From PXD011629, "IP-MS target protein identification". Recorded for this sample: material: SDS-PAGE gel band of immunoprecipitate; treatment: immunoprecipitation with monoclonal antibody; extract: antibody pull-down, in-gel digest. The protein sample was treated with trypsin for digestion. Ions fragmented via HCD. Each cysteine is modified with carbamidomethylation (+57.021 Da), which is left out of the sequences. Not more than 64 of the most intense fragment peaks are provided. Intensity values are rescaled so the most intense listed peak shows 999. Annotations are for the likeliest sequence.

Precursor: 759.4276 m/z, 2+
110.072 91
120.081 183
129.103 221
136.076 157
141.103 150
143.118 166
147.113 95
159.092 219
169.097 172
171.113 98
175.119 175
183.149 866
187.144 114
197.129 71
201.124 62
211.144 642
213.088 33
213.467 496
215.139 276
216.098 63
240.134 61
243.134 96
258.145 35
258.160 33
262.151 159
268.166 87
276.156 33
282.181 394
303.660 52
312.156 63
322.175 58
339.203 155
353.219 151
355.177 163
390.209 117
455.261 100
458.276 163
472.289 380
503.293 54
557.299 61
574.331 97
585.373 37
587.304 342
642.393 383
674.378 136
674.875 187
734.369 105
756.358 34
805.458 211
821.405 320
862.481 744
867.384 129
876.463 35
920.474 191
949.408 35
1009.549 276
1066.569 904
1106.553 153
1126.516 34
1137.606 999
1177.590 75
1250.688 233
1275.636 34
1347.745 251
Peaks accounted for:
y1 +R 175.119
y2 +S 262.151
y4 +PI 472.289
y5 +L 585.373
y6 +G 642.393
y7 +Y 805.458
y8 +G 862.481
y9 +F 1009.549
y10 +G 1066.569
y11 +A 1137.606
y12 +L 1250.688
y13 +P 1347.745
y13²⁺ 674.378
b2 +AV 171.113
b3 +P 268.166
b9 876.463
y4-NH3 455.261
a2 143.118
int(PL-CO) 183.149
int(VP) 197.129
int(IS) 201.124
int(PL) 211.144
int(PLA) 282.181
int(PLAG) 339.203
Imm-F 120.081
Imm-Y 136.076
y13²⁺ isotope 674.875
Potential peptides:
  AVPLAGFGYGLPISR, 0.99
PTMs: none; Formula: C72H112N18O18; Precursor mass error: +0.3 ppm; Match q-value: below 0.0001; Source protein: [Pyruvate dehydrogenase (acetyl-transferring)] kinase isozyme 1, mitochondrial (PDK1, Q15118); Residues the ladder does not order: A1-V2, P12-I13